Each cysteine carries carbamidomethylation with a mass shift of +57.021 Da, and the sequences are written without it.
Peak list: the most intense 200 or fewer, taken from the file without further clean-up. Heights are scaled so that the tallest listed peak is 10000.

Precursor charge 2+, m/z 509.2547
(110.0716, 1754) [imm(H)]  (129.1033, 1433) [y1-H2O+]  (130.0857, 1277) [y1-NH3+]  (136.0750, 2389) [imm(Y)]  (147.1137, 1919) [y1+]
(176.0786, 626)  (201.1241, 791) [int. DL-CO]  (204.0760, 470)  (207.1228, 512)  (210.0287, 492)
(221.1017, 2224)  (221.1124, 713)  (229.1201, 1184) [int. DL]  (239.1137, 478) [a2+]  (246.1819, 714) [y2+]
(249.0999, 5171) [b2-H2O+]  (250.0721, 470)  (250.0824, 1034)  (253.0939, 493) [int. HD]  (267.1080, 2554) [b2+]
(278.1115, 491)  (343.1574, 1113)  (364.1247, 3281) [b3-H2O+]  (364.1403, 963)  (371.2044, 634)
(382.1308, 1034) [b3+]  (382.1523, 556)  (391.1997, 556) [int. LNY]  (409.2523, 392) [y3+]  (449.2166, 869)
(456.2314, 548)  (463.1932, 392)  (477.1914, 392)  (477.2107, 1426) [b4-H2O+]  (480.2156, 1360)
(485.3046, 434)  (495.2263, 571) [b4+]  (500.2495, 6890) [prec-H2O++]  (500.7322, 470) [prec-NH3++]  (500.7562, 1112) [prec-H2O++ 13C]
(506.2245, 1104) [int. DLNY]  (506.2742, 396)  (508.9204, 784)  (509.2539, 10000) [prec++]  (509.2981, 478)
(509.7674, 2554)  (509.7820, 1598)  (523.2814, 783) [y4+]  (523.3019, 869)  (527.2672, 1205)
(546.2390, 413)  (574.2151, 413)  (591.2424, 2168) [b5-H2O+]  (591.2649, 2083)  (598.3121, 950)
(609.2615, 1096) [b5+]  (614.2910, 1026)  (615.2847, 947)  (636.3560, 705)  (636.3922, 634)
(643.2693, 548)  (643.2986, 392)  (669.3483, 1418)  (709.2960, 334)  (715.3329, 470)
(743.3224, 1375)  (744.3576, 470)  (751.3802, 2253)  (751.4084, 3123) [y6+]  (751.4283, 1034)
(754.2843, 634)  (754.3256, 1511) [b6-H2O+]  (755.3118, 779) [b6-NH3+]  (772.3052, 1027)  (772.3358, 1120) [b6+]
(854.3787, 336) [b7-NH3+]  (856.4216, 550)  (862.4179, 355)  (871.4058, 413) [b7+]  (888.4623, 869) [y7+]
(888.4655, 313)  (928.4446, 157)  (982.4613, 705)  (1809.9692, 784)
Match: EHDLNYVK (0.99)
Mods: none
Formula: C45H68N12O15
Precursor error: +2.1 ppm
Explained intensity: 58%
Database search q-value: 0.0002
Measured neutral mass: 1016.495 Da
Residues the ladder does not order: none

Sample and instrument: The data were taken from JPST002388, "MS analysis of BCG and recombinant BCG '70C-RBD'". Sauton medium cultures; culture filtrate and cell lysate separated by SDS-PAGE; 40 and 60 kDa bands excised, reduced, alkylated, in-gel trypsin digestion; nanoLC on TripleTOF 5600+ in data-dependent mode. Recorded for this sample: organism: Mycobacterium bovis BCG; medium: Sauton medium; extract: SDS-PAGE gel band, in-gel trypsin digest. The protease used was trypsin. Source instrument: TripleTOF 5600.